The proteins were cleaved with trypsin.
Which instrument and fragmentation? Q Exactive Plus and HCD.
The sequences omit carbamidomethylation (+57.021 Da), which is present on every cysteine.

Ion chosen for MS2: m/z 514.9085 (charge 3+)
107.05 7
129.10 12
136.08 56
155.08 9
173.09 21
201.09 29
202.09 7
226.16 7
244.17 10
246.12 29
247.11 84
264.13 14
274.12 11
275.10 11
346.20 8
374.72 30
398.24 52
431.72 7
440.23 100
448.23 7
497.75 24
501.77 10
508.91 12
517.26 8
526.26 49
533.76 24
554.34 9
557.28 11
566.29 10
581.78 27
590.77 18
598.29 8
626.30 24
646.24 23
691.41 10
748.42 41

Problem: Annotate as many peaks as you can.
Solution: 244.17 is y2 +PK, 398.24 is y4 +PG, 554.34 is y5 +R, 691.41 is y6 +H, 346.20 is y6^2+, 748.42 is y7 +G, 374.72 is y7^2+, 440.23 is y8^2+ +M, 497.75 is y9^2+ +N(+0.98), 526.26 is y10^2+ +G, 590.77 is y11^2+ +E, 626.30 is y12^2+ +A, 129.10 is y1-18, 226.16 is y2-18, 431.72 is y8-17^2+, 581.78 is y11-18^2+, 274.12 is b2-18, 275.10 is b2-17, 646.24 is b6-18, 264.13 is a2, 508.91 is prec-18^3+, 155.08 is internal PG, 173.09 is internal AE-28, 201.09 is internal AE, 136.08 is imm. Y

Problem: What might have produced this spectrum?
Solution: QYAEGN(+0.98)MGHRPGPK, probability 0.99

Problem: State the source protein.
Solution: Glutamine synthetase (glnA, A0A0H3C9D7), residues 165 to 178.

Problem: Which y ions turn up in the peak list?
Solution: y2, y4, y5, y6, y7, y8, y9, y10, y11 and y12.

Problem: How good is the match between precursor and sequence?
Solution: Computed m/z 514.9088, giving -0.5 ppm error.